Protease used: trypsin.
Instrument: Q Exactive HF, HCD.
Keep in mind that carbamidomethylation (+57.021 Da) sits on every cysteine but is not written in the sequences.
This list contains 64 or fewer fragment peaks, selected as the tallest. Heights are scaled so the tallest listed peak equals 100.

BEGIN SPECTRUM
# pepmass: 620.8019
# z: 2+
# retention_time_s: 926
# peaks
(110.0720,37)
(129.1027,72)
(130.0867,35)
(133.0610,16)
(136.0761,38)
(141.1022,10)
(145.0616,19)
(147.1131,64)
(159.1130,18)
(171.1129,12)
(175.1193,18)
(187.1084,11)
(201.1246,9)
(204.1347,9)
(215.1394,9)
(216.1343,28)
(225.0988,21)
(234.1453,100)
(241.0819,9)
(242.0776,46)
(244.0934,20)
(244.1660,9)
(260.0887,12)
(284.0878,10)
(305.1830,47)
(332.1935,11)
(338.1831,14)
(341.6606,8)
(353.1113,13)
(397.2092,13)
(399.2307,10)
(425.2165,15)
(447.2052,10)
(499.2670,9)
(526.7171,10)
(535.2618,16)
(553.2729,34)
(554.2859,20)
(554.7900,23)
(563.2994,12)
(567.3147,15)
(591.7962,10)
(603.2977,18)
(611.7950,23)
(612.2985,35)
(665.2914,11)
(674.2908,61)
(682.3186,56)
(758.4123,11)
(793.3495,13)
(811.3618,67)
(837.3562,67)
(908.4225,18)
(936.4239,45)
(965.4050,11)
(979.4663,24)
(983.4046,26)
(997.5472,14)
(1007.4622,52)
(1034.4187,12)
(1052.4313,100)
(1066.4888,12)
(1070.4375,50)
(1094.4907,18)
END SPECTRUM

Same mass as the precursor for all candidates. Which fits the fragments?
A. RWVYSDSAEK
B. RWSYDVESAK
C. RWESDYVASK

Pick C, RWESDYVASK. Matches among the b and y ions: 2 for A, 4 for B and 9 for C.

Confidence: 0.99
Peak labels:
147.1131,y1+
234.1453,y2+
305.1830,y3+
567.3147,y5+
674.2908,b5+
837.3562,b6+
936.4239,b7+
1007.4622,b8+
1094.4907,b9+
129.1027,y1-H2O+
130.0867,y1-NH3+
216.1343,y2-H2O+
1066.4888,y9-H2O+
908.4225,a7+
979.4663,a8+
611.7950,prec-H2O++
136.0761,immonium Y
612.2985,prec-H2O++ iso1